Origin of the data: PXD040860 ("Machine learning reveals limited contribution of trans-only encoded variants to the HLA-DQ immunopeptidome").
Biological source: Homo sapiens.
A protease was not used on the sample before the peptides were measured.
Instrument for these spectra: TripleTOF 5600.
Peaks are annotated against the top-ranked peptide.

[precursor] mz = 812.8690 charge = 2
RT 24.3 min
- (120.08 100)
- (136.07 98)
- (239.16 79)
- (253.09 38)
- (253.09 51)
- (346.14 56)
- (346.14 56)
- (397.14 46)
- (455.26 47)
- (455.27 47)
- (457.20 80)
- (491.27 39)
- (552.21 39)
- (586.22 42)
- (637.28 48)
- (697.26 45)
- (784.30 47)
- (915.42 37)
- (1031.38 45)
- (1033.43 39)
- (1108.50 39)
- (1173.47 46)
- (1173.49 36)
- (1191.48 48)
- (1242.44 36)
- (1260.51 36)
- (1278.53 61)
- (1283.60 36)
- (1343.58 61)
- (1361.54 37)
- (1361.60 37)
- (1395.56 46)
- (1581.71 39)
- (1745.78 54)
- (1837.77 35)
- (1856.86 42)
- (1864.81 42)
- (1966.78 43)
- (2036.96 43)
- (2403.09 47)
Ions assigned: 346.14 is b3-H2O; 1173.49 is b10-H2O; 1191.48 is b10; 1260.51 is b11-H2O; 1278.53 is b11; 1361.54 is b12-H2O
Likeliest peptide: ESFLEGFHDESTQV - 0.60